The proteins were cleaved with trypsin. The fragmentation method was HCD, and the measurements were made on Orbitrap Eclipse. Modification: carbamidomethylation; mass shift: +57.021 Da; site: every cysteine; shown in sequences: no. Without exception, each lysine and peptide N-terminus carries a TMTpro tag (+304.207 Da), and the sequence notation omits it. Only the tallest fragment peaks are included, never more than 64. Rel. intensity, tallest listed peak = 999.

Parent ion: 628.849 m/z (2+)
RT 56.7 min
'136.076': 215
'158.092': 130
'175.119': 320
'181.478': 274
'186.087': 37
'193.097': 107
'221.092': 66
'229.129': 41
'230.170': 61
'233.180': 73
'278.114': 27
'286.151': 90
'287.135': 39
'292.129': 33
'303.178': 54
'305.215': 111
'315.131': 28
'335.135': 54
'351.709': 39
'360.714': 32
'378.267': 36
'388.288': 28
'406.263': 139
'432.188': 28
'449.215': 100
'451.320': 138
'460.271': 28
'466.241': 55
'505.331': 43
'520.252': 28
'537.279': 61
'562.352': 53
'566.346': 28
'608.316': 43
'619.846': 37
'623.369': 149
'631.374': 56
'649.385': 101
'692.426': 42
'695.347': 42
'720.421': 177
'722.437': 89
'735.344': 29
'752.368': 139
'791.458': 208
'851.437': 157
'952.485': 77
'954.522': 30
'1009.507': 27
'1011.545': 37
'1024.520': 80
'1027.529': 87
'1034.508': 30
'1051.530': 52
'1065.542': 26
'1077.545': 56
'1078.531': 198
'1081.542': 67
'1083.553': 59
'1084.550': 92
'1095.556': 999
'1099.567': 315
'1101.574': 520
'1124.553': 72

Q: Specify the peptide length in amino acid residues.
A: 10 residues long.

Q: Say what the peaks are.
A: immonium Y at 136.076; y1-NH3 at 158.092; y1 at 175.119; y2-NH3 at 229.129; y3-NH3 at 286.151; internal-GSAA at 287.135; internal-AYG at 292.129; y3 at 303.178; whole tag at 305.215; a1 at 378.267; b1 at 406.263; y4-NH3 at 449.215; y4 at 466.241; b2 at 505.331; y5-NH3 at 520.252; y5 at 537.279; b3 at 562.352; y6 at 608.316; p-H2O(2+) at 619.846; b4-H2O at 631.374; b4 at 649.385; a5 at 692.426; y7 at 695.347; b5 at 720.421; y8-NH3 at 735.344; y8 at 752.368; b6 at 791.458; y9 at 851.437; b7 at 954.522; b8 at 1011.545

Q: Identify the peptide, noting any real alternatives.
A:
1. TVGSAAYGAR | very high, 99%

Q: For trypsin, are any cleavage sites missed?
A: None.

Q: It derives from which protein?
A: Hdc homolog, cell cycle regulator (Heca, Q3V1N5, Mus musculus), residues 255 to 264.